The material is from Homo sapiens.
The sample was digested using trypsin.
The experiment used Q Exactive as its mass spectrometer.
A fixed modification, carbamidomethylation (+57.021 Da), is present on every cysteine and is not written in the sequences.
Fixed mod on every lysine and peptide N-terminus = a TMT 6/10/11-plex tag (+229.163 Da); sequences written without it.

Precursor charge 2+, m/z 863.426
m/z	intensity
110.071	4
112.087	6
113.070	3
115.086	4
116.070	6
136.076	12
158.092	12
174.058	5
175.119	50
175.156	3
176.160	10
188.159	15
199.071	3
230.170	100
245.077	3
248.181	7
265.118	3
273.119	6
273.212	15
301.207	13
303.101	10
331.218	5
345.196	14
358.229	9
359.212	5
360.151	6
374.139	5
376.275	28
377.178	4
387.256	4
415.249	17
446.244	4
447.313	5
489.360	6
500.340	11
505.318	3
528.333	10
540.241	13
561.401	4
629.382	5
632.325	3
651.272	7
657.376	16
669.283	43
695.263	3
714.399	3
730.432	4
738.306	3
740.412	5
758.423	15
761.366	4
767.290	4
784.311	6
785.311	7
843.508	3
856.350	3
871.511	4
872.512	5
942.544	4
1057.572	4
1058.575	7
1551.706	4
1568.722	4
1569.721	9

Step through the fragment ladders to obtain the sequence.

Precursor at m/z 863.426 and 2+, hence neutral mass 1724.837 Da.

y series from the C-terminal end, starting value H2O + H+ (19.018):
y1 175.119: +156.101 = R
y3 377.178: +202.059 = a gap that fits A + M, or D + S (order open)
y4 540.241: +163.063 = Y
y5 669.283: +129.042 = E
y6 784.311: +115.028 = maybe D
Delta mass, final y ion to intact peptide (MH+): 941.53 = an unresolved gap

b ladder, read from the N-terminal end, beginning with a proton (1.007):
b1 301.207: +300.200 = A with the terminal +229.16
b2 358.229: +57.022 = G
b3 415.249: +57.020 = G
b4 528.333: +113.084 = L/I
b5 657.376: +129.043 = E
b6 758.423: +101.047 = T
b7 871.511: +113.088 = L/I
b8 942.544: +71.033 = A
b9 1057.572: +115.028 = maybe D

Putting the steps together: AGGLETLA{115.028}EY{202.059}R. This is not a full sequence. Read L as L or I.

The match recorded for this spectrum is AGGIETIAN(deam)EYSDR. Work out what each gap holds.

115.028 Da is N(deam), whose residues add up to 115.027.
202.059 Da is SD, whose residues add up to 202.059.
Total: 1724.842 Da calculated, 1724.837 Da from the precursor.

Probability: 99%
Fragment annotation:
whole tag: 230.170
y(1): 175.119
y(5): 669.283
b(3): 415.249
b(5): 657.376
a(1): 273.212
b(6): 758.423
b(1): 301.207
y(4): 540.241
y(1)-17: 158.092
Y immonium: 136.076
a(4): 500.340
b(4): 528.333
b(2): 358.229
y(5)-18: 651.272
y(6): 784.311
R-17 immonium: 112.087
y(2)-17: 273.119
y(3)-17: 360.151
a(5): 629.382
b(6)-18: 740.412
a(6): 730.432
a(3): 387.256
b(7): 871.511
b(9): 1057.572
y(3): 377.178
y(6)-17: 767.290
b(8): 942.544
N(deam)E internal: 245.077
a(7): 843.508